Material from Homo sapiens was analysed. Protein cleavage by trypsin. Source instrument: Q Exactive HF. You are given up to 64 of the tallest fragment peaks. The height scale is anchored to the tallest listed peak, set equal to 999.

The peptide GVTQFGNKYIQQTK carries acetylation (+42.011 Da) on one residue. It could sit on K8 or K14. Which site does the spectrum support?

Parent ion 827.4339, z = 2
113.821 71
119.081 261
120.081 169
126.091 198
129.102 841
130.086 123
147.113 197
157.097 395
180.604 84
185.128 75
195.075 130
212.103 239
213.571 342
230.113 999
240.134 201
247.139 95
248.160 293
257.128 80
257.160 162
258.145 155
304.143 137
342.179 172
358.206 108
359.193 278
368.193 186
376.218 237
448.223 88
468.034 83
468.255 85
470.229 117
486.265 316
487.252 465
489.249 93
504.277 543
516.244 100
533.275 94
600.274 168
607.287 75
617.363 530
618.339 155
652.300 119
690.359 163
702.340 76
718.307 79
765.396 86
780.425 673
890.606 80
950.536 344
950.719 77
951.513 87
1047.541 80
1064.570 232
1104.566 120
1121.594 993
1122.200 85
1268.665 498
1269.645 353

Putting the modification on K8 matches y4 at 504.277, y5 at 617.363 and y6 at 780.425; putting it on K14 does not. The modification is assigned to K8: GVTQFGNK(+42.01)YIQQTK.

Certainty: near certain, 99%
Matched peaks: int. TQ at 230.113, y9 at 1121.594, a2 at 129.102, y6 at 780.425, y4 at 504.277, y5 at 617.363, y10 at 1268.665, y4-NH3 at 487.252, b2 at 157.097, y7 at 950.536, y4-H2O at 486.265, y2 at 248.160, y3-NH3 at 359.193, int. TQ-H2O at 212.103, y3 at 376.218, y8 at 1064.570, b3-H2O at 240.134, immonium K(ac)-NH3 at 126.091, y1 at 147.113, b4-H2O at 368.193, int. GNK(+42.01) at 342.179, immonium F at 120.081, b3 at 258.145, y1-NH3 at 130.086, y9-NH3 at 1104.566, y3-H2O at 358.206, b5-NH3 at 516.244, b5 at 533.275, int. FGNK(+42.01) at 489.249, y8-NH3 at 1047.541